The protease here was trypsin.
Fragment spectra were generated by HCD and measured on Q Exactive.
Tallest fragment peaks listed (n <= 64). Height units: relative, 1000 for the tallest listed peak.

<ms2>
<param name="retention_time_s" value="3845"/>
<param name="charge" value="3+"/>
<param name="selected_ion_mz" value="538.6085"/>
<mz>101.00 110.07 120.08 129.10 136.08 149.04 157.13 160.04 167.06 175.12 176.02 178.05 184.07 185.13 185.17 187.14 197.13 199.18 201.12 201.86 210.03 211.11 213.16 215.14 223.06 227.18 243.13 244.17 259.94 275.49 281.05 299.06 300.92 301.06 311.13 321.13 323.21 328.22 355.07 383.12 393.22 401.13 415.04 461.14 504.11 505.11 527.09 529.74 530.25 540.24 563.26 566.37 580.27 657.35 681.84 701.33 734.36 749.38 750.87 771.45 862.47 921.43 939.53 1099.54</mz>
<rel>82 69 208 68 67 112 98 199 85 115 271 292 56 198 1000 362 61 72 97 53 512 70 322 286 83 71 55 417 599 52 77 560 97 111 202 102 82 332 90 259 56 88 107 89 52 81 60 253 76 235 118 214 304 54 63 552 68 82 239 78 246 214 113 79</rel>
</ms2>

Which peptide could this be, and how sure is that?
LVIETHGMAVSWDR
Match confidence: confident, 99%

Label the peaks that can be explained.
175.12 is y(1) | 563.26 is y(4) | 921.43 is y(8) | 529.74 is y(9)^2 | 580.27 is y(10)^2 | 701.33 is y(12)^2 | 750.87 is y(13)^2 | 213.16 is b(2) | 185.17 is a(2) | 110.07 is imm(H)

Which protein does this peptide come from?
Mucin-5B (MUC5B, Q9HC84), residues 993 to 1006.

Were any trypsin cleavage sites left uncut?
Count: 0.

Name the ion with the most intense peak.
The peak at m/z 185.17 is assigned to a(2), which represents the first 2 residues (LV), charge 1+, minus CO.